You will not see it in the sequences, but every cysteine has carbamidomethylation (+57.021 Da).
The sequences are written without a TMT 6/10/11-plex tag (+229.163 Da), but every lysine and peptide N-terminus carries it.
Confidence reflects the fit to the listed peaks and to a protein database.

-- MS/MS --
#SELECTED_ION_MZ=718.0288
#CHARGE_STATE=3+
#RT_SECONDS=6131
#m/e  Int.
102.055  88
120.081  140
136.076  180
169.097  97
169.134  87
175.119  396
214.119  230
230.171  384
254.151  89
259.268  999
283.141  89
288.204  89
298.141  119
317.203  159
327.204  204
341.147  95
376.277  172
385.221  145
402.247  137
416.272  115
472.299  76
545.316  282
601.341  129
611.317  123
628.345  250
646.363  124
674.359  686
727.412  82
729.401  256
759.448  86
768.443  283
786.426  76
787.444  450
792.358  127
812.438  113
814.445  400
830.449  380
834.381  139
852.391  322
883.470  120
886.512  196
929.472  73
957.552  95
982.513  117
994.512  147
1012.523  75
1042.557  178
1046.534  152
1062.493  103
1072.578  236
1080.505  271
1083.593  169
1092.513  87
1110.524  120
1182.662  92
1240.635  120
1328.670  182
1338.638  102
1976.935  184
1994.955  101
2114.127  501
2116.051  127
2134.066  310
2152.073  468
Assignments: y1 +R = 175.12; y2 +I = 288.20; y3 +N = 402.25; y5 +PE = 628.35; y6 +V = 727.41; y7 +S = 814.45; y9 +LD(k) = 1080.51; b1 +S = 317.20; b2 +V = 416.27; b3 +E = 545.32; b4 +E = 674.36; b5 +L = 787.44; b6 +V = 886.51; b7 +A = 957.55; b8 +D = 1072.58; b10 +LD(k) = 1338.64; y3-NH3 = 385.22; y5-NH3 = 611.32; y9-H2O = 1062.49; a4 = 646.36; a5 = 759.45; precursor = 2152.07; PEN internal = 341.15; imm. E = 102.06; cleaved tag = 230.17
Candidate sequences:
#1 SVEELVADLDSVPENIR with a potassium ion in place of a proton (+37.956 Da); the site is not settled	90%
Protein's organism: Bacillus subtilis | Precursor neutral mass: 2151.065 Da

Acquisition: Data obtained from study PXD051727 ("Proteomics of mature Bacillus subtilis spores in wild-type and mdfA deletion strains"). This one is from Bacillus subtilis PY79. Sample details: strain: PY79; material: mature spores; extract: high pH reversed-phase peptide fraction; fraction: 2. The enzyme used for digestion was trypsin. Data were collected on Orbitrap Fusion.